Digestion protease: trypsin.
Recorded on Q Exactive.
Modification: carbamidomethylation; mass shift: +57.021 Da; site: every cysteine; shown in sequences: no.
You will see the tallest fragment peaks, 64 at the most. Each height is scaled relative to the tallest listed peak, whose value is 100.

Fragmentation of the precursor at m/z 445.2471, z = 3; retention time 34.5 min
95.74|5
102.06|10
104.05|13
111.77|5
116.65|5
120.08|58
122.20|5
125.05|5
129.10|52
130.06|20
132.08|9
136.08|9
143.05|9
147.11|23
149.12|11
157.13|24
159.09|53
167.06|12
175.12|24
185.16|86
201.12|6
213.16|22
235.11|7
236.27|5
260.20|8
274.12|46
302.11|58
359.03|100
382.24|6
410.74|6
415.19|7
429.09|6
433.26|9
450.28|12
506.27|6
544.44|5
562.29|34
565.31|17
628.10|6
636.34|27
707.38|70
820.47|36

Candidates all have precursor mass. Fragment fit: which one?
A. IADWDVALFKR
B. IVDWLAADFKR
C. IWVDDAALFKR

Choice B (IVDWLAADFKR).

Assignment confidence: very high, 99%
Assigned peaks: 185.16 -> a2 | 707.38 -> y6 | 120.08 -> imm(F) | 302.11 -> int. DW | 159.09 -> imm(W) | 274.12 -> int. DW-CO | 820.47 -> y7 | 636.34 -> y5 | 175.12 -> y1 | 213.16 -> b2 | 565.31 -> y4 | 450.28 -> y3 | 433.26 -> y3-NH3 | 410.74 -> y7++